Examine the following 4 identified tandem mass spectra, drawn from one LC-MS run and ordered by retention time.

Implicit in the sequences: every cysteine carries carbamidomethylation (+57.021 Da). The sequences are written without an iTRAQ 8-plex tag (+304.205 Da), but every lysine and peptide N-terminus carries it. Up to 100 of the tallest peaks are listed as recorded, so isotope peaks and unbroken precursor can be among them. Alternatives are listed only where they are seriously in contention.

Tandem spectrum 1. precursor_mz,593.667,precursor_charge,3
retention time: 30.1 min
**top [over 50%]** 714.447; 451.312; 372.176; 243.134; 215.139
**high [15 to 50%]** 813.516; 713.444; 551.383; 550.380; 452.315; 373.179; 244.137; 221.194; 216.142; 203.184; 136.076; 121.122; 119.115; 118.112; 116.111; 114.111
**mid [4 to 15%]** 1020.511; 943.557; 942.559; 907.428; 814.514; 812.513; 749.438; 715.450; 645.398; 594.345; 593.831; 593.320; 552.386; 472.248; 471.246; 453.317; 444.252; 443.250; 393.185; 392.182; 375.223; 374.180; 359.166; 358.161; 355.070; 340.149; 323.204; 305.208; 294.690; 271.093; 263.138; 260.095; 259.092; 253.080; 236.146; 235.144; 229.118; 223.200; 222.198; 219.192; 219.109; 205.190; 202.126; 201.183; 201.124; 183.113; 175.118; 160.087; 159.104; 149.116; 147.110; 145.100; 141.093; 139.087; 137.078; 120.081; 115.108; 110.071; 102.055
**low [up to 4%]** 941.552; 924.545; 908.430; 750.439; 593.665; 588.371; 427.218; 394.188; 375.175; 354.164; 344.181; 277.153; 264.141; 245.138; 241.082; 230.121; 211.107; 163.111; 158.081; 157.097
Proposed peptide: NEETELLGHK picked at isotope +1 (99%)
Theoretical neutral mass: 1776.9831 Da
Fragment assignments:
451.312,y1
452.315,y1 13C
118.112,reporter
121.122,reporter
119.115,reporter
116.111,reporter
114.111,reporter
115.108,reporter
907.428,b5
110.071,H immonium
294.690,y2^2+
102.055,E immonium
1020.511,b6
323.204,y3^2+
645.398,y3
453.317,y1 13C2
908.430,b5 13C
588.371,y2

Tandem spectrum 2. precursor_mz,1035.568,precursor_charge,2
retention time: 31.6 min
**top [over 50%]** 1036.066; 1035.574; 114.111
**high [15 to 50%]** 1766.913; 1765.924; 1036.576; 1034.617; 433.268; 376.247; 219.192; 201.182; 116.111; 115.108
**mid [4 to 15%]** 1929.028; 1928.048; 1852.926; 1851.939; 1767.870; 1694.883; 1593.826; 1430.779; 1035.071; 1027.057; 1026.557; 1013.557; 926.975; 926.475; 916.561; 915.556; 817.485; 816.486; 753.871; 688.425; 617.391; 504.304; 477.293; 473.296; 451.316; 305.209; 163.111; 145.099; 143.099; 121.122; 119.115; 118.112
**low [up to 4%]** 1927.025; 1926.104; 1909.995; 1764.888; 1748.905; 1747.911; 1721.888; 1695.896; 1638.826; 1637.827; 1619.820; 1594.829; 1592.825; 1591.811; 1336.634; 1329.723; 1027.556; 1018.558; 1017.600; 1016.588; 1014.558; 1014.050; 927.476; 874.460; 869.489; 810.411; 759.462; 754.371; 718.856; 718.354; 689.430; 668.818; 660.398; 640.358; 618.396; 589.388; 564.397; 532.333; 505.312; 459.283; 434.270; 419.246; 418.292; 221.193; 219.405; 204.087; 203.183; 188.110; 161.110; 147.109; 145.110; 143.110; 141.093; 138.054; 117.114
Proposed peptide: ATYTTNTQEVALK and a sodium ion in place of a proton (+21.982 Da), position not fixed by the fragments (90%)
Fragment assignments:
114.111,reporter
115.108,reporter
116.111,reporter
376.247,b1
118.112,reporter
451.316,y1
121.122,reporter
305.209,tag ion
1027.057,precursor-H2O^2+ 13C
119.115,reporter
1694.883,y12
1026.557,precursor-H2O^2+
1430.779,y10
1593.826,y11
477.293,b2
1027.556,precursor-H2O^2+ 13C2
1695.896,y12 13C
640.358,b3
1591.811,a12
1592.825,a12 13C
459.283,b2-H2O
1594.829,y11 13C
564.397,y2
1329.723,y9
1619.820,b12
1336.634,b9
117.114,reporter

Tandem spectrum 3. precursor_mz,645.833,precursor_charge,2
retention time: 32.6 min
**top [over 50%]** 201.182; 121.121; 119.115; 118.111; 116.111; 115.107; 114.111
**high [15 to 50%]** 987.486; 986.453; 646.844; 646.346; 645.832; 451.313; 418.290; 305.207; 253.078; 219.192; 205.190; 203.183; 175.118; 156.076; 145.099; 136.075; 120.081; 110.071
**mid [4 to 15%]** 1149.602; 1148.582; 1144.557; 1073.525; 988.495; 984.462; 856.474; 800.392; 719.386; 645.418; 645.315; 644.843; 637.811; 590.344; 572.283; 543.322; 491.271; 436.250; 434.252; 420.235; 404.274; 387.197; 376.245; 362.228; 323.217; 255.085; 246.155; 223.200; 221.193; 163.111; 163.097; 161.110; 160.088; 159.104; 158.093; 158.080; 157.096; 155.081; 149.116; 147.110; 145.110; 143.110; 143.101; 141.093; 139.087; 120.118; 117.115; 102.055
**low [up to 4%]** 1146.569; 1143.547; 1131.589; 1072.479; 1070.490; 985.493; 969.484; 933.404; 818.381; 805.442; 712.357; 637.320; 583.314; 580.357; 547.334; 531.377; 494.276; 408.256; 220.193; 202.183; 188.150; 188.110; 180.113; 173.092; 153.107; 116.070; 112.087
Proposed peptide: GEVEYSFR (90%)
Theoretical neutral mass: 1289.6559 Da
Fragment assignments:
114.111,reporter
115.107,reporter
116.111,reporter
121.121,reporter
119.115,reporter
118.111,reporter
645.832,precursor^2+
175.118,y1
136.075,Y immonium
572.283,y4
158.093,y1-NH3
491.271,b2
117.115,reporter
102.055,E immonium
719.386,b4
120.118,reporter
590.344,b3
800.392,y6
969.484,b6
112.087,R-NH3 immonium
637.320,precursor-NH3^2+

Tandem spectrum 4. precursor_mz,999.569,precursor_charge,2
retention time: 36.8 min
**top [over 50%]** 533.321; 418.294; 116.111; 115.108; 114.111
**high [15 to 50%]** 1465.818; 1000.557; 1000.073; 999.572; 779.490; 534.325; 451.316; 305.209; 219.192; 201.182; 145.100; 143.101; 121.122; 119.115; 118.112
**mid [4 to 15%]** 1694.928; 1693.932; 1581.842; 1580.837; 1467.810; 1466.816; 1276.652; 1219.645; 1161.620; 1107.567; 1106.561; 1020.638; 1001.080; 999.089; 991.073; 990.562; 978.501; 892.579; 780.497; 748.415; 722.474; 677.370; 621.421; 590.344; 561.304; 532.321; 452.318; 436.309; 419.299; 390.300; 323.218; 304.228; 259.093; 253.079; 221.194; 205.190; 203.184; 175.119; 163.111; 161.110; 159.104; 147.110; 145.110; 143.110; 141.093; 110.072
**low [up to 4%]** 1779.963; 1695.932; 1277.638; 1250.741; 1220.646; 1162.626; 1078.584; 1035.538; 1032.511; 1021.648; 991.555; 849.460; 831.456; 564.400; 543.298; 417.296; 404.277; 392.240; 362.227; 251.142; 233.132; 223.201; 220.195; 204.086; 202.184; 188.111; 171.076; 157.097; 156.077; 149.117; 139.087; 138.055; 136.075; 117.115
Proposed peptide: LN[Deamidated]GSATEGAIGTGLK (99%)
Theoretical neutral mass: 1997.1254 Da
Fragment assignments:
114.111,reporter
115.108,reporter
116.111,reporter
533.321,b2
418.294,b1
999.572,precursor^2+
451.316,y1
1000.073,precursor^2+ 13C
118.112,reporter
121.122,reporter
119.115,reporter
779.490,y5
1465.818,y13
534.325,b2 13C
1106.561,b9
621.421,y3
1466.816,y13 13C
1219.645,b10
1580.837,y14
419.299,b1 13C
390.300,a1
1107.567,b9 13C
748.415,b5
978.501,b7
1581.842,y14 13C
780.497,y5 13C
990.562,precursor-H2O^2+
590.344,b3
892.579,y6
1020.638,y8
1276.652,b11
722.474,y4
452.318,y1 13C
677.370,b4
1467.810,y13 13C2
564.400,y2
1035.538,b8
1220.646,b10 13C
1250.741,y10
849.460,b6
117.115,reporter
831.456,b6-H2O
1021.648,y8 13C

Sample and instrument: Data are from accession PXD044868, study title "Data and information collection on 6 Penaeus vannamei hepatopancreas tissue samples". organism=Penaeus vannamei. Shrimp (Penaeus vannamei) were injected with dsRNA against interferon regulatory factor (PvIRF) or control EGFP dsRNA, then infected with white spot syndrome virus 12 h later. Hepatopancreas was collected 12 h after infection, pooled into three subgroups per group, and profiled by iTRAQ quantitative proteomics. Experimental condition: material: hepatopancreas; treatment: white spot syndrome virus infection; time: 12 h post infection. Enzyme: trypsin. The measurements were made on Q Exactive HF.